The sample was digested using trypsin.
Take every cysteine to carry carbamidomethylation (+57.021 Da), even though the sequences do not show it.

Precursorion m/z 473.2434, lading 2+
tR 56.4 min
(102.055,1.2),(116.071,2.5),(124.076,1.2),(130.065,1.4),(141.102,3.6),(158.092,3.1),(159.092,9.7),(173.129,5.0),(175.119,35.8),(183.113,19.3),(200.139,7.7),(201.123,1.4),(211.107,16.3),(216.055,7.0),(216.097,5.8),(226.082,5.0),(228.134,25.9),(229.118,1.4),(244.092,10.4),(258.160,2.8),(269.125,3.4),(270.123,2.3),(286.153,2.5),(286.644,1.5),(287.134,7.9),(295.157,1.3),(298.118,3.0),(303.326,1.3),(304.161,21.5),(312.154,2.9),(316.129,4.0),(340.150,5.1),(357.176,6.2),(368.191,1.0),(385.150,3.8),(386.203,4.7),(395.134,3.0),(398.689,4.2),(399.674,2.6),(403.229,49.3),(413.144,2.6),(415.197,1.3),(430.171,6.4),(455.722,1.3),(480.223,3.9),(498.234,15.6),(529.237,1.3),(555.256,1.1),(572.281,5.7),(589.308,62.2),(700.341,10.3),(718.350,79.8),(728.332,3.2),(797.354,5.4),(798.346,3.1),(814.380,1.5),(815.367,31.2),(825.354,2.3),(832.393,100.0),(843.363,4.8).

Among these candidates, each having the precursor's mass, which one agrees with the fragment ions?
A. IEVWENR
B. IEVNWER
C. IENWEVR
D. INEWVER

D, which is INEWVER. How many b and y ions match? 2 for A, 3 for B, 6 for C and 9 for D.

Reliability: almost certain
Ion assignments: 175.12 is y1; 304.16 is y2; 403.23 is y3; 589.31 is y4; 295.16 is y4++; 718.35 is y5; 832.39 is y6; 228.13 is b2; 357.18 is b3; 158.09 is y1-NH3; 286.15 is y2-H2O; 287.13 is y2-NH3; 386.20 is y3-NH3; 572.28 is y4-NH3; 286.64 is y4-NH3++; 700.34 is y5-H2O; 814.38 is y6-H2O; 815.37 is y6-NH3; 211.11 is b2-NH3; 340.15 is b3-NH3; 200.14 is a2; 201.12 is int VE-CO; 216.10 is int NE-CO; 226.08 is int NE-H2O; 229.12 is int VE; 244.09 is int NE; 298.12 is int EW-H2O; 316.13 is int EW; 415.20 is int EWV; 430.17 is int NEW; 529.24 is int NEWV; 102.06 is imm E; 159.09 is imm W